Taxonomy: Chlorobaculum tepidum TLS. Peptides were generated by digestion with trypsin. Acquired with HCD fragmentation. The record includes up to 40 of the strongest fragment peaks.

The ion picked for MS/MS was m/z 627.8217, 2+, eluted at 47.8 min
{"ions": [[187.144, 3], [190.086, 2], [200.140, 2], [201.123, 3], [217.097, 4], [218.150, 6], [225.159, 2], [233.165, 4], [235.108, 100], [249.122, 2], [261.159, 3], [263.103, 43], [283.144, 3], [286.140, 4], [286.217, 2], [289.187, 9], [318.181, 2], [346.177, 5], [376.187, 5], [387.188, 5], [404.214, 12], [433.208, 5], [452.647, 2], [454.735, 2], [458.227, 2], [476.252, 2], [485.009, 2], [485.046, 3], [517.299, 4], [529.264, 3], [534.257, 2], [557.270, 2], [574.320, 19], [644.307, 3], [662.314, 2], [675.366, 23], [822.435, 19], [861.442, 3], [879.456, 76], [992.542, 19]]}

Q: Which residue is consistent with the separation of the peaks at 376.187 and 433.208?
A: The difference is 57.021, which corresponds to glycine (G), residue mass 57.021.

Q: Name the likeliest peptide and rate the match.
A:
#1 DFLGFTGLDAAK, confident

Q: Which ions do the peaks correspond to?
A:
200.140 → y2-18
201.123 → y2-17
218.150 → y2
233.165 → internal FL-28
235.108 → a2
249.122 → internal FT
261.159 → internal FL
263.103 → b2
286.140 → internal GLD
289.187 → y3
318.181 → internal FLG
376.187 → b3
387.188 → y4-17
404.214 → y4
433.208 → b4
517.299 → y5
574.320 → y6
675.366 → y7
822.435 → y8
861.442 → y9-18
879.456 → y9
992.542 → y10

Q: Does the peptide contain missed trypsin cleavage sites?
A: No missed cleavages.

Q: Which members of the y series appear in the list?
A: y2, y3, y4, y5, y6, y7, y8, y9 and y10.

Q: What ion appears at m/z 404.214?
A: The peak at m/z 404.214 is assigned to y4, which represents the last 4 residues (DAAK), charge 1+.

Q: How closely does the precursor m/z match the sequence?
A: The error is -0.3 ppm relative to the theoretical m/z of 627.8219.